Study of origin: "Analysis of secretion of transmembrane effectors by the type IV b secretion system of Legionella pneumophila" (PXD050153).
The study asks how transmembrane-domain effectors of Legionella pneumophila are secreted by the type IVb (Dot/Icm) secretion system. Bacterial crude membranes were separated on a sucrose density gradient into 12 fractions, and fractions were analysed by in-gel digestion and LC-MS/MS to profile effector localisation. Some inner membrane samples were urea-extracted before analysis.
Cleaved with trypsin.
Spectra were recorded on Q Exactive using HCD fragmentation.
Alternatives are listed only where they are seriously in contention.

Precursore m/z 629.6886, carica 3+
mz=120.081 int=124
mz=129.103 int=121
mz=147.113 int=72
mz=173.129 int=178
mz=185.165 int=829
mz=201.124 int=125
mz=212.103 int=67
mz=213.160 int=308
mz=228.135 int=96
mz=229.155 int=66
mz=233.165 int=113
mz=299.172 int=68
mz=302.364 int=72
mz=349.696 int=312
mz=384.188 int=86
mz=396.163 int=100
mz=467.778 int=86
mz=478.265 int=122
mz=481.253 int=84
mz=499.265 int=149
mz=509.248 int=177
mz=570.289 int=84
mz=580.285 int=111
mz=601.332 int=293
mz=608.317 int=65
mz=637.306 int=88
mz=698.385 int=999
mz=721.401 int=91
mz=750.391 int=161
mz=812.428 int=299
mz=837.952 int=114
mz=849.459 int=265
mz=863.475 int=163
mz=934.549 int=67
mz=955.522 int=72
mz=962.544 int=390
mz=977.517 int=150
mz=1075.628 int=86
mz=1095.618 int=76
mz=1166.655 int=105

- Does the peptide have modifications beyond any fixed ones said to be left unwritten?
  Nope.

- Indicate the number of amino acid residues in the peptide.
  Number of residues: 19.

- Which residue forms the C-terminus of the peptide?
  K, that is, lysine.

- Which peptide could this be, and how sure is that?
  VLGGSGHIAGIINPPTQQK - 99%

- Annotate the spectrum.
  m/z 698.39: y6
m/z 185.17: a2
m/z 962.54: b11
m/z 349.70: y6^2
m/z 213.16: b2
m/z 812.43: y7
m/z 601.33: y5
m/z 849.46: b10
m/z 129.10: y1-H2O
m/z 837.95: y17^2
m/z 1166.66: y11
m/z 228.14: internal IN
m/z 721.40: b8
m/z 1075.63: b12
m/z 1095.62: y10
m/z 147.11: y1
m/z 934.55: a11
m/z 212.10: internal NP
m/z 608.32: b7

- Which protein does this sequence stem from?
  Class I poly(R)-hydroxyalkanoic acid synthase (phaC, A0A4Q5N754), residues 501 to 519 (shared; other genes: 2).

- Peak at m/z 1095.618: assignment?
  Assignment for m/z 1095.618: y10, i.e. the last 10 residues (GIINPPTQQK), charge 1+.

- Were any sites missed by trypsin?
  No missed cleavages.